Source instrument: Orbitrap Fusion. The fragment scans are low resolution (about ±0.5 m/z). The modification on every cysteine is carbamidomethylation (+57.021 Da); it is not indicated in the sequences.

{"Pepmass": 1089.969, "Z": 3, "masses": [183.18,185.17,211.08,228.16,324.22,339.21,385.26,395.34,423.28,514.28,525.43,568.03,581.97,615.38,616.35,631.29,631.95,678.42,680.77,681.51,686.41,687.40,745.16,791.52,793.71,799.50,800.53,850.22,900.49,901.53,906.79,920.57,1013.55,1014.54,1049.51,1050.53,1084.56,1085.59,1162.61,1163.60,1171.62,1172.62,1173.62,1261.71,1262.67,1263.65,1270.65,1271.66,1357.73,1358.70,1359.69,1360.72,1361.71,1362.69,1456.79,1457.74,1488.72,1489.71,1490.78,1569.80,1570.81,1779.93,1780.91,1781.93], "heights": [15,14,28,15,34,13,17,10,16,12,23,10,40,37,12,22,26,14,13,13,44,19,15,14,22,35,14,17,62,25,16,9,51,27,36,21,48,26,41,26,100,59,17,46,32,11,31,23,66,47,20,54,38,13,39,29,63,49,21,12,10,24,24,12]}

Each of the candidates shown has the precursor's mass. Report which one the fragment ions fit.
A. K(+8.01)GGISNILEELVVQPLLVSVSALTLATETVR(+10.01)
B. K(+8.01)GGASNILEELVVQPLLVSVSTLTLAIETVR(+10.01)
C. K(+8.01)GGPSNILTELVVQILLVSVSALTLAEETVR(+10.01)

A, peptide K(+8.01)GGISNILEELVVQPLLVSVSALTLATETVR(+10.01).

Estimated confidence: very strong
Explained peaks:
185.17,y1+
385.26,y3+
514.28,y4+
615.38,y5+
686.41,y6+
799.50,y7+
900.49,y8+
1013.55,y9+
1084.56,y10+
1171.62,y11+
1270.65,y12+
1357.73,y13+
1456.79,y14+
1569.80,y15+
1779.93,y17+
678.42,b7+
791.52,b8+
920.57,b9+
1049.51,b10+
525.43,b10++
1162.61,b11+
581.97,b11++
1261.71,b12+
631.29,b12++
1360.72,b13+
680.77,b13++
1488.72,b14+
745.16,b14++
793.71,b15++
850.22,b16++
906.79,b17++
423.28,a5+
616.35,y5+ M+1
687.40,y6+ M+1
800.53,y7+ M+1
901.53,y8+ M+1
1014.54,y9+ M+1
1050.53,b10+ M+1
1085.59,y10+ M+1
1163.60,b11+ M+1
1172.62,y11+ M+1
1262.67,b12+ M+1
1271.66,y12+ M+1
1358.70,y13+ M+1
1361.71,b13+ M+1
1457.74,y14+ M+1
1489.71,b14+ M+1
1570.81,y15+ M+1
1780.91,y17+ M+1